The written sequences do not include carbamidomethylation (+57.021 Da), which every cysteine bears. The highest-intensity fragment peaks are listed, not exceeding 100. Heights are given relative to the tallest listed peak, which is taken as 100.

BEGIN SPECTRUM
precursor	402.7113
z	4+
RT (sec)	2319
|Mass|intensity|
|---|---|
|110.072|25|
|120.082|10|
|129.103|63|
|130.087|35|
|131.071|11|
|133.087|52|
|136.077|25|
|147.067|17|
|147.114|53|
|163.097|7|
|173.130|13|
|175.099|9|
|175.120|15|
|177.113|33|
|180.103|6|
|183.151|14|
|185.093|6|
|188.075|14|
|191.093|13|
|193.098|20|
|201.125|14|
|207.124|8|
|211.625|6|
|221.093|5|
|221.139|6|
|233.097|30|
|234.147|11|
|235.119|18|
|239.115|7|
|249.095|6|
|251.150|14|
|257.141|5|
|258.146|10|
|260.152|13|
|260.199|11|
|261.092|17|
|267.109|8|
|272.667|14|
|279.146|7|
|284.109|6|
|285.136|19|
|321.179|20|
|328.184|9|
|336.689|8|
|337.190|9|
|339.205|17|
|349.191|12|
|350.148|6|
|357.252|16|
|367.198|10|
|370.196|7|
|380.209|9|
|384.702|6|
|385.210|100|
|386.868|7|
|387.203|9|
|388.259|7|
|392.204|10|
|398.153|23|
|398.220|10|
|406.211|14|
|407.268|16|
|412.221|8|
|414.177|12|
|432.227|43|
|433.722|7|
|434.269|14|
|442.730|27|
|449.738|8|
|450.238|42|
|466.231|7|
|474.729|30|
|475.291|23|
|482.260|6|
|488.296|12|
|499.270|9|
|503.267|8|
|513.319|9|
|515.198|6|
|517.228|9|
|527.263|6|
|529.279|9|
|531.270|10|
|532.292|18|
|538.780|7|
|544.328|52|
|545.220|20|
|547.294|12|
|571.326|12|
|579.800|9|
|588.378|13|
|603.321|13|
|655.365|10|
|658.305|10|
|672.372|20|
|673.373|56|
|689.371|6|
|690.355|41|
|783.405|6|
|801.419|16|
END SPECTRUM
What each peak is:
ion	m/z
y1 +K	147.11
y2 +S	234.15
y3 +S	321.18
y5 +HL	571.33
y6 +T	672.37
y6^2	336.69
y7 +E	801.42
y8^2 +M[Oxidation]	474.73
y9^2 +L	531.27
y10^2 +P	579.80
y10^3	386.87
b3 +KGY	349.19
b3^2	175.10
b4 +T	450.24
b5 +P	547.29
y1-18	129.10
y1-17	130.09
y7-18	783.41
y7-18^2	392.20
y8-64^2	442.73
y9-64^2	499.27
b4-18	432.23
b5-18	529.28
internal-M[Oxidation]ETH	515.20
immonium H	110.07
immonium Y	136.08
y10^3 isotope	387.20
Peptide call: KGYTPLM[Oxidation]ETHLSSK (99%)
Modifications: oxidation on M7
Calculated mass: 1606.8025 Da
Intensity explained: 33%
Protein match: L-dopachrome tautomerase (DCT, P40126)
Organism: Homo sapiens

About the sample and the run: Derived from Homo sapiens. Digested with trypsin. Which fragmentation method? HCD.